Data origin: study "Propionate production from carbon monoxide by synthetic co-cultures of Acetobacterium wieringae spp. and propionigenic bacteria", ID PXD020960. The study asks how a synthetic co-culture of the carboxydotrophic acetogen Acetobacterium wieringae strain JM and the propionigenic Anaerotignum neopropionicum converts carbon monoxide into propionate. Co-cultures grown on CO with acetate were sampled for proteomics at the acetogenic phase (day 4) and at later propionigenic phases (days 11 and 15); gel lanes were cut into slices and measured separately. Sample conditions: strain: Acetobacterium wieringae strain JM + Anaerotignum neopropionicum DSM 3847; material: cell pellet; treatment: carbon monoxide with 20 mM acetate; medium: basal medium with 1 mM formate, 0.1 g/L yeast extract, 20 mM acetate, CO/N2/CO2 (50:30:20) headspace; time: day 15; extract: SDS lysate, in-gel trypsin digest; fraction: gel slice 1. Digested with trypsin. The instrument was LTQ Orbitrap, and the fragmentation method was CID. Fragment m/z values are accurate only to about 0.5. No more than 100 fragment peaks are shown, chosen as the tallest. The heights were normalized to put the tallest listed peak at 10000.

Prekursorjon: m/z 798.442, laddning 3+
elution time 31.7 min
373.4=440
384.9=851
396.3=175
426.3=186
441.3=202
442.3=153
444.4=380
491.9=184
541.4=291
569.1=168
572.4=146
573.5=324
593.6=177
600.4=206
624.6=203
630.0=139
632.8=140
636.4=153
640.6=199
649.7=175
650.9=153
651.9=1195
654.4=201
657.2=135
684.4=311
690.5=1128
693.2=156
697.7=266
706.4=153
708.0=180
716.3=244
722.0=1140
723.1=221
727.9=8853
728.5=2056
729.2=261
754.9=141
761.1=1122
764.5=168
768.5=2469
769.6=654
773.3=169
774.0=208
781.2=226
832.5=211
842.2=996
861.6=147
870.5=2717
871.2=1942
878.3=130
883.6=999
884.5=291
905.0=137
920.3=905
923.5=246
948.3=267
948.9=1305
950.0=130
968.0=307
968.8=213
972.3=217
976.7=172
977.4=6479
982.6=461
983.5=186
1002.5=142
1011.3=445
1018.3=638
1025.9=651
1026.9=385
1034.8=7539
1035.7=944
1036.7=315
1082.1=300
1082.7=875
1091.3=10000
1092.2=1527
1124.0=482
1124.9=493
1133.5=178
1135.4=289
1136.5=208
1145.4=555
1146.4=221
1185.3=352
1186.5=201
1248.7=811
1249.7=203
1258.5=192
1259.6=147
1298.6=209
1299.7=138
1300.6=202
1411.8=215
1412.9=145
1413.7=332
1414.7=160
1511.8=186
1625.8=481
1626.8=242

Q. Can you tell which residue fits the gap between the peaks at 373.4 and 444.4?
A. A residue mass of 71.0, that of alanine (A), matches the observed gap of 71.0.

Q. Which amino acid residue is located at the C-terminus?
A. Residue: lysine (K).

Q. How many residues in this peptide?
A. 23 residues.

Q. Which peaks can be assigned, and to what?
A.
y21^2: 1091.3
y21^3: 727.9
y20^2: 1034.8
y19^2: 977.4
y16^2: 870.5
y7: 768.5
y18^2: 948.9
y19^3: 651.9
y20^3: 690.5
y22^3: 761.1
y8: 883.6
y15^2: 842.2
y17^2: 920.3
y7^2: 384.9
b13: 1248.7
y7 13C: 769.6
b22^2: 1124.0
b16: 1625.8
y9: 982.6
b20^2: 1011.3
y3: 373.4
y4: 444.4
y10^2: 573.5
y8 13C: 884.5
b16 13C: 1626.8
b14: 1411.8
b13 13C: 1249.7
b4: 441.3
y9 13C: 983.5
b14 13C: 1412.9

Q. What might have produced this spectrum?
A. LVIDGGVGHTSVLYVDPVKAPEK (confidence 0.99)